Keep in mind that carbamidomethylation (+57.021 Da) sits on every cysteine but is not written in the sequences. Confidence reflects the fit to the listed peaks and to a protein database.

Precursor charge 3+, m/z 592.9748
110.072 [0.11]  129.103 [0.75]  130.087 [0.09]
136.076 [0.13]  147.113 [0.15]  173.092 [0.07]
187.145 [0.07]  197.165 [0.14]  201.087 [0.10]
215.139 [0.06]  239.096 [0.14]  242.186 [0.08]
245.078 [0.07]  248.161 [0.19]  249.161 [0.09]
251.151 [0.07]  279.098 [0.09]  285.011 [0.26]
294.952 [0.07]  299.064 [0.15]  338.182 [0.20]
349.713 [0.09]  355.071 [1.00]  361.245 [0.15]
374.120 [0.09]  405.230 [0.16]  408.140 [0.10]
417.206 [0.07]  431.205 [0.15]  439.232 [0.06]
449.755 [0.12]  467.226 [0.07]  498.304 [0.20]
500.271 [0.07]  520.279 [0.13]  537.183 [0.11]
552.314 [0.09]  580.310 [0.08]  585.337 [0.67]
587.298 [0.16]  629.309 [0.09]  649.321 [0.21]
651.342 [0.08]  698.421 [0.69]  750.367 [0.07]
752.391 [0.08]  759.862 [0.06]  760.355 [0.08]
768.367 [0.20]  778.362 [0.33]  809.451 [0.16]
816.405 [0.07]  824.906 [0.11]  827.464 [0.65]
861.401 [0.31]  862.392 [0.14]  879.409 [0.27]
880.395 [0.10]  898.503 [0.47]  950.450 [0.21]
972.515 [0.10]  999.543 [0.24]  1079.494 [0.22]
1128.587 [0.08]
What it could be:
1. KIYDEETAELSHLTK [0.99]
Calculated mass: 1775.8941 Da; Error: +4.7 ppm; Share of listed intensity explained: 78%; Protein: LON peptidase N-terminal domain and RING finger protein 1 (LONRF1, Q17RB8); Position in protein: 552-566; Organism: Homo sapiens; Neutral mass: 1775.903 Da; Order not shown by the fragments: Y3-D4
Interpreted peaks:
110.072 [0.11](immonium H)  129.103 [0.75](y1-H2O)  130.087 [0.09](y1-NH3)
136.076 [0.13](immonium Y)  147.113 [0.15](y1)  173.092 [0.07](TA internal)
187.145 [0.07](LT-CO internal)  197.165 [0.14](none)  201.087 [0.10](AE internal)
215.139 [0.06](LT internal)  239.096 [0.14](none)  242.186 [0.08](b2)
245.078 [0.07](DE internal)  248.161 [0.19](y2)  249.161 [0.09](none)
251.151 [0.07](HL internal)  279.098 [0.09](YD internal)  285.011 [0.26](none)
294.952 [0.07](none)  299.064 [0.15](none)  338.182 [0.20](LSH internal)
349.713 [0.09](y6++)  355.071 [1.00](none)  361.245 [0.15](y3)
374.120 [0.09](DEE internal)  405.230 [0.16](y7-H2O++)  408.140 [0.10](YDE internal)
417.206 [0.07](none)  431.205 [0.15](b7-H2O++)  439.232 [0.06](SHLT internal)
449.755 [0.12](y8++)  467.226 [0.07](ELSH internal)  498.304 [0.20](y4)
500.271 [0.07](y9++)  520.279 [0.13](b4)  537.183 [0.11](YDEE internal)
552.314 [0.09](none)  580.310 [0.08](none)  585.337 [0.67](y5)
587.298 [0.16](prec-NH3+++)  629.309 [0.09](none)  649.321 [0.21](b5)
651.342 [0.08](none)  698.421 [0.69](y6)  750.367 [0.07](a6)
752.391 [0.08](none)  759.862 [0.06](y13-NH3++)  760.355 [0.08](b6-H2O)
768.367 [0.20](y13++)  778.362 [0.33](b6)  809.451 [0.16](y7-H2O)
816.405 [0.07](y14-NH3++)  824.906 [0.11](y14++)  827.464 [0.65](y7)
861.401 [0.31](b7-H2O)  862.392 [0.14](b7-NH3)  879.409 [0.27](b7)
880.395 [0.10](none)  898.503 [0.47](y8)  950.450 [0.21](b8)
972.515 [0.10](none)  999.543 [0.24](y9)  1079.494 [0.22](b9)
1128.587 [0.08](y10)

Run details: Material from Homo sapiens was analysed. Protease used: trypsin. Peptide fragmentation: HCD.